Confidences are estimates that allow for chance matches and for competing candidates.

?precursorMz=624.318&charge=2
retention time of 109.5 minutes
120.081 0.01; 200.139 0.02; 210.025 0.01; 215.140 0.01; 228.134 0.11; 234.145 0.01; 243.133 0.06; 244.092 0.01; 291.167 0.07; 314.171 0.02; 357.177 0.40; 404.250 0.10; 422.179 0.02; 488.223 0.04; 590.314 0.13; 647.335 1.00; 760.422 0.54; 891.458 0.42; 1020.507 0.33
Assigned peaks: y2 = 234.145, y3 = 291.167, y4 = 404.250, y6 = 590.314, y7 = 647.335, y8 = 760.422, y9 = 891.458, y10 = 1020.507, b2 = 228.134, b3 = 357.177, b4 = 488.223, a2 = 200.139, IE-CO internal = 215.140, IE internal = 243.133, GGE internal = 244.092
Best match: [Carbamyl]-AIEMLGGELGSK (probable)
Modified residues: carbamylation on the N-terminus; Intensity explained: 98%; Cleavages seen: 8 of 11; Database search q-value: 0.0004; From protein: Fumarate hydratase, mitochondrial (FH, P07954); Residues: 161-172; Neutral mass: 1246.621 Da

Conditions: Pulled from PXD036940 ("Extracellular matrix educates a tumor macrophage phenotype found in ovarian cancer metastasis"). The material is from Homo sapiens. Experimental condition: clinical group: ovarian cancer metastasis; extract: ECM enrichment, urea solubilization, trypsin digest. Cleavage enzyme: trypsin. Instrument = Q Exactive.